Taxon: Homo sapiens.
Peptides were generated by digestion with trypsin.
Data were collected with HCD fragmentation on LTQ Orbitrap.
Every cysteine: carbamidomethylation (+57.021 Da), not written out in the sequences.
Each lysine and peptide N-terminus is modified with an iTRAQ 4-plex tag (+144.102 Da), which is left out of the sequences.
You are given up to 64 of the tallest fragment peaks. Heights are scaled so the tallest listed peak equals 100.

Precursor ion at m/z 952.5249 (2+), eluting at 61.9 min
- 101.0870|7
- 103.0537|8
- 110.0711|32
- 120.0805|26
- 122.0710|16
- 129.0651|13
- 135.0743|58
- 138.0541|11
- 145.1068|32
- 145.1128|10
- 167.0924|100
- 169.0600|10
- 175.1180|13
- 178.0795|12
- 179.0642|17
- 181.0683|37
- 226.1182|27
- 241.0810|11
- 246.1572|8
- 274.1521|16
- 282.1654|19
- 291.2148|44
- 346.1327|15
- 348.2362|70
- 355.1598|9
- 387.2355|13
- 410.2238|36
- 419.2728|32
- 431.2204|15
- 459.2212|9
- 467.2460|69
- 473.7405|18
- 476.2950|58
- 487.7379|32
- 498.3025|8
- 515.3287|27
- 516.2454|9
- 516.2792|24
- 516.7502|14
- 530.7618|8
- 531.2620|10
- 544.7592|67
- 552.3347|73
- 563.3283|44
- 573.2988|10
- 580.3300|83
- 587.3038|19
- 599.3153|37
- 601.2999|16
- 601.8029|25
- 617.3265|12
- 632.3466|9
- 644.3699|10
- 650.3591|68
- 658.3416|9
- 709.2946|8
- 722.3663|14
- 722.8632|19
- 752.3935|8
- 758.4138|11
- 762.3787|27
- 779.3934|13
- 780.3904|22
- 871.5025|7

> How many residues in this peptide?
15 residues in total.

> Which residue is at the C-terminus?
R = arginine.

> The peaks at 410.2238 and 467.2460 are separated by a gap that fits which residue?
The two peaks differ by 57.0222; this matches glycine (G), residue mass 57.0215.

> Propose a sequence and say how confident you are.
HQGLPQEVLNENLLR (0.99)

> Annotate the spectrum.
110.0711 [imm. H] | 175.1180 [y1] | 282.1654 [b1] | 355.1598 [internal PQE] | 410.2238 [b2] | 467.2460 [b3] | 498.3025 [y4-NH3] | 515.3287 [y4] | 552.3347 [a4] | 580.3300 [b4] | 644.3699 [y5] | 752.3935 [b12++] | 758.4138 [y6] | 871.5025 [y7]

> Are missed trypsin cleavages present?
There are none.

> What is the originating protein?
Alpha-S1-casein (CSN1S1, P02662, Bos taurus), residues 23 to 37.